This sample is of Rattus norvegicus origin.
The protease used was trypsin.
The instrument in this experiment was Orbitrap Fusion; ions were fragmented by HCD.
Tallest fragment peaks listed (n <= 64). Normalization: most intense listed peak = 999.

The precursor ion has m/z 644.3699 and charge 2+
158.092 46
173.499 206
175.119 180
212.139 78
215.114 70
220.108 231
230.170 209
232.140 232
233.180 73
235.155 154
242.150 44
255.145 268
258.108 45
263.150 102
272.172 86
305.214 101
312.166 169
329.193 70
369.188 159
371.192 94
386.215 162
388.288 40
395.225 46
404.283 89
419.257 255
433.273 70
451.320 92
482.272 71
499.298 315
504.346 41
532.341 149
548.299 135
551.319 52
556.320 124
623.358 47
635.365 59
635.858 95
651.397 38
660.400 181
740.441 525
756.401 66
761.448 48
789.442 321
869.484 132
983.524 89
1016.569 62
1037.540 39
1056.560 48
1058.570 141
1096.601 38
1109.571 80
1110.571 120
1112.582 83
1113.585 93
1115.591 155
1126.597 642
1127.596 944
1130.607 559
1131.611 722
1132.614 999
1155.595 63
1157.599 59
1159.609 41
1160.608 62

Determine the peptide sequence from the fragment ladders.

Precursor: m/z 644.3699; charge: 2+; neutral mass: 1286.725 Da.

Start at 19.018 (water plus a proton) and follow the y series from the C-terminus:
y1 175.119: +156.101 = R
y2 272.172: +97.053 = P
y3 329.193: +57.021 = G
y4 386.215: +57.022 = G
y5 499.298: +113.083 = L/I
y7 756.401: +257.103 = maybe A + W, or C(+57.02) + P, or E + Q; order not shown
y8 869.484: +113.083 = L/I
Interval from the last y ion to the full peptide (MH+): 418.25 = N with the terminal +304.21

Starting from a proton (1.007), the b series reads from the N-terminus:
b1 419.257: +418.250 = N with the terminal +304.21
b2 532.341: +113.084 = L/I
b3 660.400: +128.059 = Q
b4 789.442: +129.042 = E
b? 1016.569: +227.127 = maybe A + R, or L/I + N, or Q + V; order not shown
Delta mass, final b ion to full peptide (MH+ minus water): 253.15 = maybe P + R; order not shown

Spectrum assigned to (tmtpro)-NLQEIGGPR (calc. 1286.727 Da). The ladders do not distinguish L from I.

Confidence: 0.99
Fragment matches: 158.092 (y1-NH3), 175.119 (y1), 255.145 (y2-NH3), 272.172 (y2), 305.214 (whole tag), 312.166 (y3-NH3), 329.193 (y3), 369.188 (y4-NH3), 371.192 (int LQE), 386.215 (y4), 419.257 (b1), 482.272 (y5-NH3), 499.298 (y5), 504.346 (a2), 532.341 (b2), 635.365 (precursor-H2O(2+)), 635.858 (precursor-NH3(2+)), 660.400 (b3), 756.401 (y7), 761.448 (a4), 789.442 (b4), 869.484 (y8), 1016.569 (b7), 1096.601 (b8-NH3)